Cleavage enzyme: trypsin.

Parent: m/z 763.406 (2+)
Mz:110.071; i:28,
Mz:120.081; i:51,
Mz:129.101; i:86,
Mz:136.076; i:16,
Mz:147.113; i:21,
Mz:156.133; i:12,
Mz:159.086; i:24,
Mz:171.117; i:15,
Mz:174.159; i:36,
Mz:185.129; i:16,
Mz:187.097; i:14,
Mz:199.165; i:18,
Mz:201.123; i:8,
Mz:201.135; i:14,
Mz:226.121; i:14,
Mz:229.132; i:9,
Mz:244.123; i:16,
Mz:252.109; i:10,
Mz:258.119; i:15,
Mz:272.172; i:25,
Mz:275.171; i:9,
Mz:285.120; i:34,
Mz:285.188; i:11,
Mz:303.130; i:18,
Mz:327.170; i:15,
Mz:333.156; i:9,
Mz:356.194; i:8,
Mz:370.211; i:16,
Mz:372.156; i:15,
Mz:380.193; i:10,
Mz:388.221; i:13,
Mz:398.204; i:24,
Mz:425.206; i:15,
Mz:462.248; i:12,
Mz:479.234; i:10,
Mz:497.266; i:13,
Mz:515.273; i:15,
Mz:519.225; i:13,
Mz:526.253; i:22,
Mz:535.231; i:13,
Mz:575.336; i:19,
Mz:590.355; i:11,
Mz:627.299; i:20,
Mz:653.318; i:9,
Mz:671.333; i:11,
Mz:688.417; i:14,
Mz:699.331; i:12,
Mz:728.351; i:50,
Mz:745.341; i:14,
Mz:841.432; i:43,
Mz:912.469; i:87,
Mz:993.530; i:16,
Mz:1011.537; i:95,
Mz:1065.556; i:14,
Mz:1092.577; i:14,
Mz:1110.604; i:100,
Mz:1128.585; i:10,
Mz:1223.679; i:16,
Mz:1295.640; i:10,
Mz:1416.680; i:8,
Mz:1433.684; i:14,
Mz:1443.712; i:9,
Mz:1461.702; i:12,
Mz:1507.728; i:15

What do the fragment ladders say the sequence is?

Precursor m/z = 763.406, charge = 2+, neutral mass = 1524.797 Da.

y fragments, read from the C-terminus, starting with one water and one proton (19.018):
y1 147.113: +128.095 = K
y3 425.206: +278.093 = a mass that would fit D + Y, or F + M, or M + M(+15.99)
y4 526.253: +101.047 = T
y5 627.299: +101.046 = T
y6 728.351: +101.052 = T
y7 841.432: +113.081 = L/I
y8 912.469: +71.037 = A
y9 1011.537: +99.068 = V
y10 1110.604: +99.067 = V
y11 1223.679: +113.075 = L/I
Last y -> MH+ (whole peptide): 302.13 = an unassigned stretch

What the steps support is {302.13}LVVALTTT{278.093}K; they leave the rest open. L = Leu or Ile.

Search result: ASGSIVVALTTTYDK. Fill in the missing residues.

The gap of 302.13 is ASGS, calculated 302.123.
The gap of 278.093 is YD, calculated 278.090.
Its calculated mass is 1524.804 Da, and the precursor gives 1524.797.

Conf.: almost certain
Peaks accounted for: y10+ at 1110.60 | y9+ at 1011.54 | y8+ at 912.47 | y1-H2O+ at 129.10 | y6+ at 728.35 | y7+ at 841.43 | b4-H2O+ at 285.12 | b5-H2O+ at 398.20 | y4+ at 526.25 | y1+ at 147.11 | y5+ at 627.30 | b4+ at 303.13 | internal AL at 185.13 | imm(Y) at 136.08 | y11+ at 1223.68 | y9-H2O+ at 993.53 | y3+ at 425.21 | internal SI at 201.12